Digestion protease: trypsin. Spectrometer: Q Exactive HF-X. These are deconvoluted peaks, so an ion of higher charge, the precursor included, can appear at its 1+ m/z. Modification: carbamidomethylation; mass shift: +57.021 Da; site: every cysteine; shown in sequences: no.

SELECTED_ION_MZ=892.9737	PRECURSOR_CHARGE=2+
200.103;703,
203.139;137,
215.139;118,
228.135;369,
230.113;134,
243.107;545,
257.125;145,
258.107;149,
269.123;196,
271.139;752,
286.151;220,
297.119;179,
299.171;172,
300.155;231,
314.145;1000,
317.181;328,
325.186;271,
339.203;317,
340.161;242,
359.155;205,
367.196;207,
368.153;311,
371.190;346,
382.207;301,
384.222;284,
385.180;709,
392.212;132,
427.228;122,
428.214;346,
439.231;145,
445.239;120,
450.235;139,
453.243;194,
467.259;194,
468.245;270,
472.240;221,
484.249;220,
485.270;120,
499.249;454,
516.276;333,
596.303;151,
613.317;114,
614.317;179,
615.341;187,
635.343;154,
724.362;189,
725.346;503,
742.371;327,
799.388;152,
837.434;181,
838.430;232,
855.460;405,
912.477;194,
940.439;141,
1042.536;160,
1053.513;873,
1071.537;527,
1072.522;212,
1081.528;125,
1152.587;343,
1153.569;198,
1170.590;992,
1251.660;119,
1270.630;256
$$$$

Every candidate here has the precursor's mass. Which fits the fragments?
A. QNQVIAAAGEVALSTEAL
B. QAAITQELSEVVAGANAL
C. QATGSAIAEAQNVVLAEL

Choice B, QAAITQELSEVVAGANAL. Match counts for b and y ions: 3 for A, 13 for B and 1 for C.

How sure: 0.99
Peak labels: 200.103 (b2+), 203.139 (y2+), 215.139 (internal-IT), 228.135 (internal-VAG), 230.113 (internal-TQ), 243.107 (internal-GAN), 257.125 (internal-ANA), 258.107 (internal-QE), 271.139 (b3+), 299.171 (y3-H2O+), 300.155 (y3-NH3+), 314.145 (internal-AGAN), 317.181 (y3+), 359.155 (internal-TQE), 367.196 (b4-NH3+), 371.190 (y4-NH3+), 384.222 (b4+), 428.214 (y5-NH3+), 445.239 (y5+), 467.259 (b5-H2O+), 468.245 (b5-NH3+), 472.240 (internal-ITQE), 485.270 (b5+), 499.249 (y6-NH3+), 516.276 (y6+), 596.303 (b6-NH3+), 615.341 (y7+), 724.362 (b7-H2O+), 725.346 (b7-NH3+), 742.371 (b7+), 837.434 (b8-H2O+), 838.430 (b8-NH3+), 855.460 (b8+), 912.477 (y10-H2O+), 1053.513 (b10-H2O+), 1071.537 (b10+), 1152.587 (b11-H2O+), 1153.569 (b11-NH3+), 1170.590 (b11+), 1251.660 (b12-H2O+)